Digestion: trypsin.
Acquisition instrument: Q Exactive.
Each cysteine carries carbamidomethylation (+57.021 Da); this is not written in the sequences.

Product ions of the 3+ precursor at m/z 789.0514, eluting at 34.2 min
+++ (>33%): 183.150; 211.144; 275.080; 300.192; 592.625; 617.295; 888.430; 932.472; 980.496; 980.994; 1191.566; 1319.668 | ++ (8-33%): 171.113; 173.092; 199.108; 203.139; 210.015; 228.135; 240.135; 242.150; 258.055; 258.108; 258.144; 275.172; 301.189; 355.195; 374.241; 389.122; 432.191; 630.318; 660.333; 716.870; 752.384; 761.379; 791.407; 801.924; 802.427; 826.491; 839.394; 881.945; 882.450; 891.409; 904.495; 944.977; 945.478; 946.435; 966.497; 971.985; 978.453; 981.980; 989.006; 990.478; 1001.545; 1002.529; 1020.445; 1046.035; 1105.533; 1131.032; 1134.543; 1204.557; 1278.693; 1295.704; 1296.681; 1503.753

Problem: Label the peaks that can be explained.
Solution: 275.17 y2 +QK, 374.24 y3 +V, 904.50 y8, 1134.54 y10 +DD, 1191.57 y11 +G, 1319.67 y12 +K, 660.33 y12++, 716.87 y13++ +I, 752.38 y14++ +A, 801.92 y15++ +V, 881.95 y16++ +C, 932.47 y17++ +T, 989.01 y18++ +L, 1046.04 y19++ +N, 275.08 b2 +NC, 389.12 b3 +N, 258.14 y2-NH3, 980.50 y18-NH3++, 258.06 b2-NH3, 432.19 internal TCVA, 802.43 y15++ isotope, 882.45 y16++ isotope, 980.99 y18-NH3++ isotope

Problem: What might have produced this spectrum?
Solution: NCNLTCVAIKGDDSACLVVQK, almost certain, 99%